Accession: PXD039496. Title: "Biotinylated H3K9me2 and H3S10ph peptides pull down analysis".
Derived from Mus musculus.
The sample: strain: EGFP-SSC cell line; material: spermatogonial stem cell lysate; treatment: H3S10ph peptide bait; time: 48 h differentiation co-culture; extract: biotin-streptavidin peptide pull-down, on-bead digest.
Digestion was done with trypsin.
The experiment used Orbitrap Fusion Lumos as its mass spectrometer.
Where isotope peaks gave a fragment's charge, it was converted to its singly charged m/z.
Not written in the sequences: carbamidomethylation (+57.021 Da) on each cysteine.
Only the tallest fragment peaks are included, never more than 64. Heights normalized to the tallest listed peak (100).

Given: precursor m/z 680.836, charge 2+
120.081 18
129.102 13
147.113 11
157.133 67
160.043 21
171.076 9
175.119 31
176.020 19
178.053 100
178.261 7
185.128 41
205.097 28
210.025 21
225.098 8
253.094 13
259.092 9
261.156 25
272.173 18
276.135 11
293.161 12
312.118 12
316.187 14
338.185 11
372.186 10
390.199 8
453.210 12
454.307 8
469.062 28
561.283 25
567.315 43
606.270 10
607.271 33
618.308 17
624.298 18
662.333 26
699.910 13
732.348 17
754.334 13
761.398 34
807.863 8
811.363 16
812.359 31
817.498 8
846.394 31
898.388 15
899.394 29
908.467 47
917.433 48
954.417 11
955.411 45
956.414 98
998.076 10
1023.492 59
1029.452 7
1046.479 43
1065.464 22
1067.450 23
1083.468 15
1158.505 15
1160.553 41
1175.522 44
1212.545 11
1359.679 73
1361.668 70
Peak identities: [(175.12, "y1"), (561.28, "y5"), (662.33, "y6"), (761.40, "y7"), (908.47, "y8"), (1023.49, "y9"), (1160.55, "y10"), (624.30, "y11++"), (338.19, "b3"), (453.21, "b4"), (120.08, "F immonium")]
Shortlist:
#1 LSHDFVTPAMSR - 0.99
Modifications: none
Formula: C59H93N17O18S
Theoretical neutral mass: 1359.6605 Da
Explained intensity: 19%
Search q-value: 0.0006
Protein: Borealin (Cdca8, Q8BHX3)
Location: 174-185
Observed mass: 1359.657 Da
Order not fixed by the main ion series: P8-S11